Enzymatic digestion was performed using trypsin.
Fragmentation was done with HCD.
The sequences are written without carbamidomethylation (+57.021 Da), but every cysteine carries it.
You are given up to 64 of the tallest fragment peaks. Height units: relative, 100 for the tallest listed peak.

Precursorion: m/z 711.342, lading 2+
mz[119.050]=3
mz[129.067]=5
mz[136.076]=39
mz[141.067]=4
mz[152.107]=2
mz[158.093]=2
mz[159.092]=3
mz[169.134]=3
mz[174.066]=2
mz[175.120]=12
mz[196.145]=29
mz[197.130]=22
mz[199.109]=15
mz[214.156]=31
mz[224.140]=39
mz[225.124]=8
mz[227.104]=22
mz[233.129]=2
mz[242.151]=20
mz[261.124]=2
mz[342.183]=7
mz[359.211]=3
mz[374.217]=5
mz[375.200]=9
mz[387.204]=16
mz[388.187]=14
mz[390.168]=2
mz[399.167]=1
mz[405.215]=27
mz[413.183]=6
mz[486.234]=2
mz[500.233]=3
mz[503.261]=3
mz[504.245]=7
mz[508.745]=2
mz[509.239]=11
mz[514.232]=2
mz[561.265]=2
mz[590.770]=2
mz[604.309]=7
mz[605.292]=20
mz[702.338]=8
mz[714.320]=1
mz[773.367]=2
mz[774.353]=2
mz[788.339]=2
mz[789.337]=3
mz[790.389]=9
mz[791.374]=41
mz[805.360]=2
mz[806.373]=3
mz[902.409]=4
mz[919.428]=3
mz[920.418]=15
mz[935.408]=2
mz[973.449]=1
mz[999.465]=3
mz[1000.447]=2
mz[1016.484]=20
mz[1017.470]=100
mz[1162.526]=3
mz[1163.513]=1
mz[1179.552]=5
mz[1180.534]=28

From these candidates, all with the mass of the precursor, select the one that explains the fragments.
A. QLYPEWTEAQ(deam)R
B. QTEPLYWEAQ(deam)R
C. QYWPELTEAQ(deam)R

Candidate A: QLYPEWTEAQ(deam)R.

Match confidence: very high
Interpreted peaks: y1 = 175.120; y3 = 375.200; y4 = 504.245; y5 = 605.292; y6 = 791.374; y7 = 920.418; y8 = 1017.470; y8^2 = 509.239; y9 = 1180.534; y9^2 = 590.770; b2 = 242.151; b3 = 405.215; y1-17 = 158.093; y4-18 = 486.234; y6-18 = 773.367; y6-17 = 774.353; y7-18 = 902.409; y8-18 = 999.465; y8-17 = 1000.447; y8-18^2 = 500.233; y9-18 = 1162.526; y9-17 = 1163.513; b2-18 = 224.140; b2-17 = 225.124; b3-18 = 387.204; b3-17 = 388.187; a2 = 214.156; p-18^2 = 702.338; int PE-28 = 199.109; int PE = 227.104; int YP-28 = 233.129; int YP = 261.124; int YPE = 390.168; int PEW = 413.183; int PEWT = 514.232; Y immonium = 136.076; W immonium = 159.092